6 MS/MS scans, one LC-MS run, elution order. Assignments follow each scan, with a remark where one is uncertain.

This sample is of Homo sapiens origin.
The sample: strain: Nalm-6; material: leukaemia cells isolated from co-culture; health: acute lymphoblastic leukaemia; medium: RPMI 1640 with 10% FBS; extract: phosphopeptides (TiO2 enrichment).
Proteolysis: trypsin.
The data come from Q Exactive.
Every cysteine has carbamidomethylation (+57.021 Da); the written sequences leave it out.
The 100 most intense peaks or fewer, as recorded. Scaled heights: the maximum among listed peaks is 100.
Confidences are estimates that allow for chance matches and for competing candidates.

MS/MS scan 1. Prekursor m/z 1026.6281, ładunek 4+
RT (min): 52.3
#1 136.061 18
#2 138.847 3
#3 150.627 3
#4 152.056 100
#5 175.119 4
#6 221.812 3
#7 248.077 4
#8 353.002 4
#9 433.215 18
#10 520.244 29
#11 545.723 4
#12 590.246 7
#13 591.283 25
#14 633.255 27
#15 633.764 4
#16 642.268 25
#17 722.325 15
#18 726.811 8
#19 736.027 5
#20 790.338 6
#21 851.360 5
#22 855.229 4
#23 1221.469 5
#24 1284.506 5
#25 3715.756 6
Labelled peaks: y1 +R (175.119), y4 +GSN (433.215), y5 +S (520.244), y6 +A (591.283), y7 +M (722.325), y8 +E (851.360), b13 2+ (642.268), b16 2+ +PAQ (790.338), b13-H2O 2+ (633.255)
Match: HNSDAHSTTSSASPAQS[+79.9663]PCYSNQSDDGS[+79.9663]DTEMASGSNR, unlikely; alternatively HNSDAHSTTSSASPAQS[+79.9663]PCYSNQS[+79.9663]DDGSDTEMASGSNR, unlikely; alternatively HNSDAHSTTSSASPAQS[+79.9663]PCYS[+79.9663]NQSDDGSDTEMASGSNR, unlikely

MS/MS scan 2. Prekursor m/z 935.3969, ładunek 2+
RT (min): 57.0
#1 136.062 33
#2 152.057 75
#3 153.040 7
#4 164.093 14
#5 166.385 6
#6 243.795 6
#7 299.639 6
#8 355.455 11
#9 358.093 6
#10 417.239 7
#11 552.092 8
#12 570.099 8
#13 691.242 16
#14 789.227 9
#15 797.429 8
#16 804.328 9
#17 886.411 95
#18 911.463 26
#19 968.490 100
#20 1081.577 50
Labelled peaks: y9 (797.429), y11 +GG (911.463), y12 +G (968.490), y13 +L (1081.577), b7 (789.227), b7-H3PO4 (691.242), b8-H3PO4 (804.328), parent-H3PO4 2+ (886.411)
Match: [-17.0265]-QNS[+79.9663]GDSHLGGGPAATAGGPR, possible; alternatively [-17.0265]-QNSGDS[+79.9663]HLGGGPAATAGGPR, unlikely

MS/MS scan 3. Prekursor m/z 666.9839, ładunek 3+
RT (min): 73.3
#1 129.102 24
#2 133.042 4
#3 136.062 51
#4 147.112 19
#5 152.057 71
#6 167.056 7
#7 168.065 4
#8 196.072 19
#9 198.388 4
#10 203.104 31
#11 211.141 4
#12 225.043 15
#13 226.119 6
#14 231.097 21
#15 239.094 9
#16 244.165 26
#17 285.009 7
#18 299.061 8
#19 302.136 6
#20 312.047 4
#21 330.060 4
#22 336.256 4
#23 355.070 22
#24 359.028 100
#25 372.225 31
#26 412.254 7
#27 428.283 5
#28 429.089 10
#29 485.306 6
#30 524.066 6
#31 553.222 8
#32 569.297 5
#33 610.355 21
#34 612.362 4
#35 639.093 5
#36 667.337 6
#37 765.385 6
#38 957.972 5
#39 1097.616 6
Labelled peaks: y1 +K (147.112), y2 +P (244.165), y6 (610.355), b2 +TE (231.097), b3 +A (302.136), y1-H2O (129.102), y11-H3PO4 (1097.616), a2 (203.104), immonium C(cam) (133.042)
Match: TEAACLSAPHLAS[+79.9663]PPATPK, probable
Error: +0.8 ppm; Organism: Homo sapiens

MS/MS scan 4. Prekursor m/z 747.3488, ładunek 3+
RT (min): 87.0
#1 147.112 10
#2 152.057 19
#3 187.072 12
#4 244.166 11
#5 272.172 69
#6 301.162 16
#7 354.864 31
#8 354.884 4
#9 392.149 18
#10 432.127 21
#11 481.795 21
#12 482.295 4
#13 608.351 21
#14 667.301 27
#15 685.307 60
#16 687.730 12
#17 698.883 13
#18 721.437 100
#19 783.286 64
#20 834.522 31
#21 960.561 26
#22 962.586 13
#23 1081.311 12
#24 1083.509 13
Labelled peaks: y2 +PR (272.172), y6 (783.286), y6 2+ (392.149), b3 +GSR (301.162), b6 +PPL (608.351), b7 +I (721.437), b8 +L (834.522), b9 +Q (962.586), b9 2+ (481.795), y6-H3PO4 (685.307), b9 2+ isotope (482.295)
Match: GSRPPLILQSQS[+79.9663]LPCSS[+79.9663]PR, possible; alternatively GSRPPLILQS[+79.9663]QSLPCSS[+79.9663]PR, unlikely
Organism: Homo sapiens

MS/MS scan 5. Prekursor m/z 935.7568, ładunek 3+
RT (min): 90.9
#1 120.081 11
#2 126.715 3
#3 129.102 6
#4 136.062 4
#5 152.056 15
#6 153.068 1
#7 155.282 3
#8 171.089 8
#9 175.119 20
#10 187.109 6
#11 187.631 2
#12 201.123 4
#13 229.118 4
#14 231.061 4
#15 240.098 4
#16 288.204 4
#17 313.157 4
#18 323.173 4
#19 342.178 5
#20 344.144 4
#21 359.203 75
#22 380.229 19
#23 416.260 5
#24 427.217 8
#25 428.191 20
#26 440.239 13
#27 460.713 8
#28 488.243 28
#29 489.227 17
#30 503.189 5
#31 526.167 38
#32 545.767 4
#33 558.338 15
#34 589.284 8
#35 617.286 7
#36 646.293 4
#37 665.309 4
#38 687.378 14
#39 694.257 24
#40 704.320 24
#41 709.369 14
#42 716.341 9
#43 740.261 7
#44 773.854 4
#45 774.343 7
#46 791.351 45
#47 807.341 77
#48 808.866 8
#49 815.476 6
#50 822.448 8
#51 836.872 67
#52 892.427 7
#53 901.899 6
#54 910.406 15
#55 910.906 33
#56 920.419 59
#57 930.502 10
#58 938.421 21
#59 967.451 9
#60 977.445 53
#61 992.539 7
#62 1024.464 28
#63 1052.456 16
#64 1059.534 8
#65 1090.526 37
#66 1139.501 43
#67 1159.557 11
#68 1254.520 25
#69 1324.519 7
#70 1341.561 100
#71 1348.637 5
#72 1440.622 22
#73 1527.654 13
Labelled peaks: y1 +R (175.119), y3 +PS (359.203), y4 +E (488.243), y5 +E (617.286), y6 +S (704.320), y7 +S (791.351), y8 +F (938.421), y9 +N (1052.456), y10 +S (1139.501), y11 +D (1254.520), y12 +S (1341.561), y13 +V (1440.622), y14 +S (1527.654), b4 (526.167), b6 +PA (694.257), b7 +L (807.341), b8 +I (920.419), b8 2+ (460.713), b9 +G (977.445), b9 2+ (489.227), b10 +L (1090.526), b10 2+ (545.767), b11 2+ +S (589.284), y3-NH3 (342.178), y12-NH3 (1324.519), b4-H3PO4 (428.191), b7-H3PO4 (709.369), b8-H3PO4 (822.448), b9-H3PO4 2+ (440.239), b11-H2O (1159.557), a8 (892.427), int. SV (187.109), int. LS (201.123), immonium F (120.081)
Match: RS[+79.9663]SDPALIGLSTSVSDSNFSSEEPSR, possible; alternatively RSS[+79.9663]DPALIGLSTSVSDSNFSSEEPSR, possible
Organism: Homo sapiens

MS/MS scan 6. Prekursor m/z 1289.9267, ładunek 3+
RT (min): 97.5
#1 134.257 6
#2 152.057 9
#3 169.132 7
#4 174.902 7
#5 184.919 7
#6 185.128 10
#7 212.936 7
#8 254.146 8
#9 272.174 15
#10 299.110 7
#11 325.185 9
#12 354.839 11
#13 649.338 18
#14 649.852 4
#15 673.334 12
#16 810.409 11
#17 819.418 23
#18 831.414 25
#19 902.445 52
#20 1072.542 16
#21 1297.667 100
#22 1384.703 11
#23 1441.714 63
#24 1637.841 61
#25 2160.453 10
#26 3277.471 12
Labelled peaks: y2 +PR (272.174), y5 +SQW (673.334), y7 +GT (831.414), y8 +A (902.445), y10 +GL (1072.542), y12 +PQ (1297.667), y12 2+ (649.338), y13 +S (1384.703), y14 +G (1441.714), y16 +PV (1637.841), y16 2+ (819.418), b2 +AL (185.128), y16-H2O 2+ (810.409), b4-H2O (325.185)
Match: ALASIYS[+79.9663]PDHSSNNFSSSPSTPVGSPQGLAGTSQWPR, unlikely; alternatively ALASIYSPDHSSNNFSSS[+79.9663]PSTPVGSPQGLAGTSQWPR, unlikely; alternatively ALAS[+79.9663]IYSPDHSSNNFSSSPSTPVGSPQGLAGTSQWPR, unlikely; alternatively ALASIYSPDHSSNNFSS[+79.9663]SPSTPVGSPQGLAGTSQWPR, unlikely